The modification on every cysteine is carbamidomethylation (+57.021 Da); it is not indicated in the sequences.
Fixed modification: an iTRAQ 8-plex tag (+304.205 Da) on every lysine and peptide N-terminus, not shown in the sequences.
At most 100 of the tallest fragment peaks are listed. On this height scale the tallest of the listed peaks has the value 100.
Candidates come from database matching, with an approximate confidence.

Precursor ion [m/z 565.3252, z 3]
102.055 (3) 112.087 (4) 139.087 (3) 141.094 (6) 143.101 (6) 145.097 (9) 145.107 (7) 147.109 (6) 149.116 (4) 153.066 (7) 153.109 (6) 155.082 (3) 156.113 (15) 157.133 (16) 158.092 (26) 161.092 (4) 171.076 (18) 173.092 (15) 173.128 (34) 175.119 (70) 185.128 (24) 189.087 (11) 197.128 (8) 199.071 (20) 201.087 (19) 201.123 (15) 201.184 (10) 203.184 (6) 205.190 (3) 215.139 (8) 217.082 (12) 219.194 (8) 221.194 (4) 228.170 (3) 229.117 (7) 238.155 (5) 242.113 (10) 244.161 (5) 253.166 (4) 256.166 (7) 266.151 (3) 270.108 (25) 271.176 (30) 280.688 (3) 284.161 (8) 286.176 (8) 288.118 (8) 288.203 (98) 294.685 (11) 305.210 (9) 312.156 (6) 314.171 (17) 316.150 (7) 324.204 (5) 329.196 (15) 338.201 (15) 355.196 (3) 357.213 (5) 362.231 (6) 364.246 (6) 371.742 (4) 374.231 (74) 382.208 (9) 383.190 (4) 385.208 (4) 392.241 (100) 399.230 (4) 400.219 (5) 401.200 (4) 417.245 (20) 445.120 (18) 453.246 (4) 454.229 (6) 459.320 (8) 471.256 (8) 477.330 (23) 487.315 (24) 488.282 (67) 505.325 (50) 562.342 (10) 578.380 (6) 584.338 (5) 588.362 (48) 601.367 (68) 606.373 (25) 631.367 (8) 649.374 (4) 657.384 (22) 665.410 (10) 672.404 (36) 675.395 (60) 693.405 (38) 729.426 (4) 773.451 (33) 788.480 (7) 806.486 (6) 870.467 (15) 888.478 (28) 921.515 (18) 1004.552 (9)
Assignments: 175.119: y1 +R, 288.203: y2 +L, 417.245: y3 +E, 488.282: y4 +A, 601.367: y5 +L, 672.404: y6 +A, 773.451: y7 +T, 888.478: y8 +D, 392.241: b1 +S, 505.325: b2 +L, 606.373: b3 +T, 693.405: b4 +S, 806.486: b5 +L, 921.515: b6 +D, 158.092: y1-17, 271.176: y2-17, 399.230: y3-18, 400.219: y3-17, 471.256: y4-17, 584.338: y5-17, 870.467: y8-18, 487.315: b2-18, 588.362: b3-18, 675.395: b4-18, 788.480: b5-18, 1004.552: b7-18, 364.246: a1, 477.330: a2, 578.380: a3, 665.410: a4, 145.097: internal-TA-28, 155.082: internal-TA-18, 157.133: internal-AL-28, 161.092: internal-TS-28, 171.076: internal-TS-18, 173.092: internal-TA, 173.128: internal-SL-28, 185.128: internal-AL, 189.087: internal-TS, 197.128: internal-LT-18, 199.071: internal-DT-18, 201.087: internal-AE, 201.123: internal-SL, 215.139: internal-LT, 217.082: internal-DT, 229.117: internal-LD, 256.166: internal-ALA, 270.108: internal-DTA-18, 286.176: internal-TAL, 288.118: internal-DTA, 314.171: internal-LAE, 316.150: internal-SLD, 357.213: internal-TALA, 385.208: internal-ALAE, 401.200: internal-LDTA, 102.055: Imm-E, 112.087: Imm-R-17, 305.210: whole tag
Peptide call: SLTSLDTALAELR
Estimated confidence: 0.99
Chemical formula: C66[13C]7H128N19[15N]O25 | Precursor mass error: -1.6 ppm | Intensity explained: 77% | Backbone bonds with an ion: 12 of 12 | Residues the ladder does not order: none

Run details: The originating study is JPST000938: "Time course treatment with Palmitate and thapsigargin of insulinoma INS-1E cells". Taxonomy: Rattus rattus. The sample: material: INS-1E insulinoma cells; strain: INS-1E. Peptides were produced with trypsin as the protease. Fragmentation was carried out by HCD, with LTQ Orbitrap Velos as the instrument.